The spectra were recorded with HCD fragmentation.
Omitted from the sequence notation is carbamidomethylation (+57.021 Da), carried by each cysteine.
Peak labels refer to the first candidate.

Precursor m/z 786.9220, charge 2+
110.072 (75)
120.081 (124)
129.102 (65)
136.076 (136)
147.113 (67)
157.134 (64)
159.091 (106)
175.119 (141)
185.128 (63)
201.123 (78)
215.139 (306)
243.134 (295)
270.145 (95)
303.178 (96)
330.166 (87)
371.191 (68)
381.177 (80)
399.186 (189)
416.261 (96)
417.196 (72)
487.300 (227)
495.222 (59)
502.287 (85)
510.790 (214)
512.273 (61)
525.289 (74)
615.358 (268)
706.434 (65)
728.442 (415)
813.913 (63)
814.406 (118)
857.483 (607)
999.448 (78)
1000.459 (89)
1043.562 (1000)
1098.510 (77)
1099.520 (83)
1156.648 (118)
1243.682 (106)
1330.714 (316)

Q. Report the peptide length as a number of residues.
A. Peptide length = 13 residues.

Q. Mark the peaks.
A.
  175.119 y1
  303.178 y2
  416.261 y3
  487.300 y4
  615.358 y5
  728.442 y6
  857.483 y7
  1043.562 y8
  1156.648 y9
  1243.682 y10
  1330.714 y11
  243.134 b2
  330.166 b3
  417.196 b4
  399.186 b4-H2O
  512.273 b5-H2O
  215.139 a2
  157.134 AL-CO internal
  185.128 AL internal
  201.123 SL internal
  371.191 ELQ internal
  159.091 imm. W

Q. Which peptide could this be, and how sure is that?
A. LESSLWELQALQR (99%)

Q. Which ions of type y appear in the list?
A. y1, y2, y3, y4, y5, y6, y7, y8, y9, y10 and y11.

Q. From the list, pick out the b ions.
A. b2, b3 and b4.

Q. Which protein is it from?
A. Nucleolar complex protein 4 homolog (NOC4L, Q9BVI4), residues 431 to 443.

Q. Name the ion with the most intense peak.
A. It is y8 at m/z 1043.562: the last 8 residues (WELQALQR), charge 1+.